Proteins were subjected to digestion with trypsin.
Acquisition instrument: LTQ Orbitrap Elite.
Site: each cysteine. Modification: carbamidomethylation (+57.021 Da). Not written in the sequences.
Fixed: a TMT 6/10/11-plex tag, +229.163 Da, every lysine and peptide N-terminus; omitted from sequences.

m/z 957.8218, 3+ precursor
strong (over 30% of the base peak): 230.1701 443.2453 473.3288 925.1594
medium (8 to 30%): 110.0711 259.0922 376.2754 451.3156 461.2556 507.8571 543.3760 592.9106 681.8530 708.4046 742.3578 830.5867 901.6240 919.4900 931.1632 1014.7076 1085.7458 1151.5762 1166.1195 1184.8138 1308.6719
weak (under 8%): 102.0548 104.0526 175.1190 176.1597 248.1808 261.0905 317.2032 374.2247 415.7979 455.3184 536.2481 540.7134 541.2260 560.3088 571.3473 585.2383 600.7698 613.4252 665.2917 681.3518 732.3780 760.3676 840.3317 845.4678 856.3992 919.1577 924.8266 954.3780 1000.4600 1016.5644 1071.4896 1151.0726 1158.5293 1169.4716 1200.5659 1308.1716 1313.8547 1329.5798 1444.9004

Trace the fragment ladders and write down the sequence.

Neutral precursor mass: 2870.444 Da, from m/z 957.8218 at charge 3+.

Reading the y ions from the C-terminus, with water plus a proton (19.018) as the start:
y1 376.2754: +357.2576 = K(+229.16)
y2 473.3288: +97.0534 = P
y3 830.5867: +357.2579 = K(+229.16)
y4 901.6240: +71.0373 = A
y5 1014.7076: +113.0836 = L/I
y6 1085.7458: +71.0382 = A
y7 1184.8138: +99.0680 = V
y8 1313.8547: +129.0409 = E
y9 1444.9004: +131.0457 = M
Remainder from the last y ion to MH+: 1426.55 = a gap (residues unknown)

Take a proton (1.007) as the start and read the b series from the N-terminus:
b1 317.2032: +316.1959 = S with the terminal +229.16
b2 374.2247: +57.0215 = G
b3 541.2260: +167.0013 = S(+79.97)
b ion 840.3317: +299.1057 = a gap (residues unknown)
b ion 954.3780: +114.0463 = N
b ion 1169.4716: +215.0936 = a gap consistent with N + T, or Q + S

From b 1169.4716, y 1444.9004 and the neutral mass: 258.09 = a mass that would fit E + E

What the steps support is SGS[Phospho][gap 299.1057]N[gap 215.0936][gap 258.09]MEVALAKPK; they leave the rest open. Mass does not tell L from I, so L stands for either.

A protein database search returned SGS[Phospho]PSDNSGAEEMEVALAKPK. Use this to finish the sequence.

299.1057 = PSD (calculated 299.112)
215.0936 = SGA (calculated 215.091)
258.09 = EE (calculated 258.085)
Its calculated mass is 2870.434 Da, and the precursor gives 2870.444.

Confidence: 0.95
Annotation: 376.2754: y1, 473.3288: y2, 830.5867: y3, 415.7979: y3^2, 901.6240: y4, 451.3156: y4^2, 1014.7076: y5, 507.8571: y5^2, 1085.7458: y6, 543.3760: y6^2, 1184.8138: y7, 592.9106: y7^2, 1313.8547: y8, 1444.9004: y9, 1016.5644: y15^2, 1166.1195: y18^2, 317.2032: b1, 374.2247: b2, 541.2260: b3, 840.3317: b6, 954.3780: b7, 1169.4716: b10, 455.3184: y2-H2O, 443.2453: b3-H3PO4, 742.3578: b6-H3PO4, 856.3992: b7-H3PO4, 1000.4600: b9-H3PO4, 1071.4896: b10-H3PO4, 1329.5798: b12-H3PO4, 1151.0726: b19-H3PO4^2, 925.1594: prec-H3PO4^3, 259.0922: int EE, 261.0905: int EM, 613.4252: int ALAK, 102.0548: Imm-E, 104.0526: Imm-M, 230.1701: intact tag, 1151.5762: b19-H3PO4^2+i